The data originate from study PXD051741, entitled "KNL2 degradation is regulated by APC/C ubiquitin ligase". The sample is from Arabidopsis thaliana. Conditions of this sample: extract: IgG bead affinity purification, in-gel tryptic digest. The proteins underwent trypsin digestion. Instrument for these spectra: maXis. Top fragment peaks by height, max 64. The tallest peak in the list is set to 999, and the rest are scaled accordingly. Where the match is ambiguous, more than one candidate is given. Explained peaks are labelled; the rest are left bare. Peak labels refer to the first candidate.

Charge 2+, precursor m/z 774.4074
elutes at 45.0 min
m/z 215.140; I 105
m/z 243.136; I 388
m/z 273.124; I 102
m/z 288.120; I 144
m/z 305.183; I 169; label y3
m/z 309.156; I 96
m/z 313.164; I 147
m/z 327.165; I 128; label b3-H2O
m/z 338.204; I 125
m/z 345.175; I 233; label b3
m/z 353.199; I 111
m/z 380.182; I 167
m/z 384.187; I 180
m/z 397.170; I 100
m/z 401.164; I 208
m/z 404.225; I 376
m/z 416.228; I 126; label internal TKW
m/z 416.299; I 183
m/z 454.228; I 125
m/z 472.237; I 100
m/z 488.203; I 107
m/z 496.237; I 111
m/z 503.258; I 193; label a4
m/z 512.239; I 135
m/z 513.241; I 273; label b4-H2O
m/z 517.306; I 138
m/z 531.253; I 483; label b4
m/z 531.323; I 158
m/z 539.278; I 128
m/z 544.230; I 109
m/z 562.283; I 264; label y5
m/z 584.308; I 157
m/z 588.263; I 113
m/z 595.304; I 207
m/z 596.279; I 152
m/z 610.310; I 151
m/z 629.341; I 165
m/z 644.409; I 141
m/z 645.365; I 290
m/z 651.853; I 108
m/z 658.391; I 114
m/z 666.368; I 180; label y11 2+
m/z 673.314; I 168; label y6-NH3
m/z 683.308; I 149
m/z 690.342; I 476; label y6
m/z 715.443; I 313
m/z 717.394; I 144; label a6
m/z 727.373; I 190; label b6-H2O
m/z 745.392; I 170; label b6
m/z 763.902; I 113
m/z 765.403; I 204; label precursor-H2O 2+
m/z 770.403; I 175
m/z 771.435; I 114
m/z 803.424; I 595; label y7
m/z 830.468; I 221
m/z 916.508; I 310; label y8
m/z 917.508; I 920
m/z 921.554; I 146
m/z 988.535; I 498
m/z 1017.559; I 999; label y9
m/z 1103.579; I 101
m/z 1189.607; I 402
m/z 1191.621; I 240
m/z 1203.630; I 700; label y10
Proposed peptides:
1) DTKWTLLQEQGTK (prob. 0.99)
Elemental formula: C68H110N18O23 | Theoretical neutral mass: 1546.7991 Da | Mass error: +0.7 ppm | Intensity explained: 41% | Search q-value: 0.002 | Precursor neutral mass: 1546.800 Da | Specificity: one end was not made by the enzyme | Residues whose order the peaks leave open: D1-T2, E9-Q10, G11-K13